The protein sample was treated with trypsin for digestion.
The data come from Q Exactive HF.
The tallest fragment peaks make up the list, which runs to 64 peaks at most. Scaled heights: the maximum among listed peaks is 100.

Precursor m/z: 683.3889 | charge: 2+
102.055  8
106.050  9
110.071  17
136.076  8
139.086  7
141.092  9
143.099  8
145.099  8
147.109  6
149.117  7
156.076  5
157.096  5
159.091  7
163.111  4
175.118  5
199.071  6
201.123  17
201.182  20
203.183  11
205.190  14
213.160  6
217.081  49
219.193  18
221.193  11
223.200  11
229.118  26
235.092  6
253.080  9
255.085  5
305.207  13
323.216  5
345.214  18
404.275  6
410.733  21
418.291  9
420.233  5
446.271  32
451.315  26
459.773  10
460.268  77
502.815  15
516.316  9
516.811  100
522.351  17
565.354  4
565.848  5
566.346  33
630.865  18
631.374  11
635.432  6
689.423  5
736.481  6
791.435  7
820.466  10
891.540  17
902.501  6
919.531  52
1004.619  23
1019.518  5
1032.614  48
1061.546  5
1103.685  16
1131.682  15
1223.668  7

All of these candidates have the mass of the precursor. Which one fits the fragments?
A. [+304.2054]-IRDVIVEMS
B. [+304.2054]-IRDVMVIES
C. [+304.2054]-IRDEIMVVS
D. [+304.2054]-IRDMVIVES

Answer: D
Matching b and y ions: 5 for A, 9 for B, 4 for C and 13 for D.

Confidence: very strong, 99%
Peak assignments: b_6^2 (516.81), b_5^2 (460.27), b_5 (919.53), y_2-H2O (217.08), b_6 (1032.61), b_7^2 (566.35), internal VE (229.12), a_6 (1004.62), b_4^2 (410.73), b_8^2 (630.87), internal VE-CO (201.12), a_5 (891.54), a_7 (1103.69), b_7 (1131.68), b_4 (820.47), y_1 (106.05), b_1 (418.29), E immonium (102.06), y_2 (235.09), internal VI (213.16), b_5-NH3 (902.50), b_3 (689.42)